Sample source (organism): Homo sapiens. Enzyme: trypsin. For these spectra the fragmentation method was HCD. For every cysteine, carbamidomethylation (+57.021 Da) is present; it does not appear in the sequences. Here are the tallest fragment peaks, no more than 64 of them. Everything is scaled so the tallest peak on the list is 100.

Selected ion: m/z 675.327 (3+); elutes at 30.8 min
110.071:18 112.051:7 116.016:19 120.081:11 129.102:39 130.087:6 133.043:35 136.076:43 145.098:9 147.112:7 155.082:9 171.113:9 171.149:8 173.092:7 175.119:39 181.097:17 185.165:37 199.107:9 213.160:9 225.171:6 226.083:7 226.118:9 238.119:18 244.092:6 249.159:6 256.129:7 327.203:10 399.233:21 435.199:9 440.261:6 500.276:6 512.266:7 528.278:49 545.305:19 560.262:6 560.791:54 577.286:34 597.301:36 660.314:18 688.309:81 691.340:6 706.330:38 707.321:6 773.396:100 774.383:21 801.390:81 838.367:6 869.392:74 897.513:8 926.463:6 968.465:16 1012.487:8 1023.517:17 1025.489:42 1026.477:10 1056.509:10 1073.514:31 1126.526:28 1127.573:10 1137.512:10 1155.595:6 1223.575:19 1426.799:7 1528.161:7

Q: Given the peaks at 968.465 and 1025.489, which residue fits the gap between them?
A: For a gap of 57.024, the match is glycine (G), with residue mass 57.021.

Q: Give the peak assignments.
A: y1 = 175.12, y4 = 577.29, y5 = 706.33, y6 = 869.39, y6 2+ = 435.20, y7 = 968.47, y8 = 1025.49, y9 = 1126.53, y10 = 1223.58, b3 = 399.23, b4 = 528.28, b5 = 688.31, b6 = 801.39, b9 = 1056.51, b10 = 1155.60, y4-NH3 = 560.26, y11-NH3 2+ = 660.31, b4-NH3 2+ = 256.13, a6 = 773.40, prec 2+ = 1012.49, int PT-CO = 171.11, int PT-H2O = 181.10, int PT = 199.11, imm. C(cam) = 133.04, imm. Y = 136.08

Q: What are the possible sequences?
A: RLEECLPTGVYECNKR
Confidence: 0.99

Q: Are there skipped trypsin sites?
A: After R1 and K15; 2 in total.

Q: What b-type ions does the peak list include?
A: b3, b4, b5, b6, b9 and b10.

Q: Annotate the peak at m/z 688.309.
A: The peak at m/z 688.309 belongs to b5, i.e. the first 5 residues (RLEEC), charge 1+.

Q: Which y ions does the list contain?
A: y1, y4, y5, y6, y7, y8, y9 and y10.